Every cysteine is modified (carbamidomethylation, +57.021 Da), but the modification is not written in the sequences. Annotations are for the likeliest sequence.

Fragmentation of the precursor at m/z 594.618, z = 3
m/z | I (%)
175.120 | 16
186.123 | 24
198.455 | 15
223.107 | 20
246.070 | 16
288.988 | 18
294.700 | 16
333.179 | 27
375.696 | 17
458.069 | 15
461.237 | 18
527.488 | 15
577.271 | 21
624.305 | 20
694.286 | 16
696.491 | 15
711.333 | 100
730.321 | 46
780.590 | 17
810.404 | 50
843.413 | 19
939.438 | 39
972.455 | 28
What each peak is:
m/z 333.179: y3
m/z 461.237: y4
m/z 624.305: y5
m/z 711.333: y6
m/z 810.404: y7
m/z 939.438: y8
m/z 730.321: b8
m/z 843.413: b9
m/z 972.455: b10
m/z 186.123: GK internal
Proposed sequence: GGSDGKPMIEVSYQGEK
Conf.: 90%
Molecular formula: C75H120N20O28S | Share of listed intensity explained: 63% | Bonds covered: 7 of 16 | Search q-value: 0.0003

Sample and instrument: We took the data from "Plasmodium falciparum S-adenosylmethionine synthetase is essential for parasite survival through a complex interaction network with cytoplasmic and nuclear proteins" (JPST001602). Conditions of this sample: organism: Plasmodium falciparum; strain: NF54; extract: streptavidin pull-down of biotinylated proteins; method: nanoLC-MS/MS Orbitrap Exploris 480 DDA positive mode. Protein cleavage by trypsin. Ions fragmented via HCD.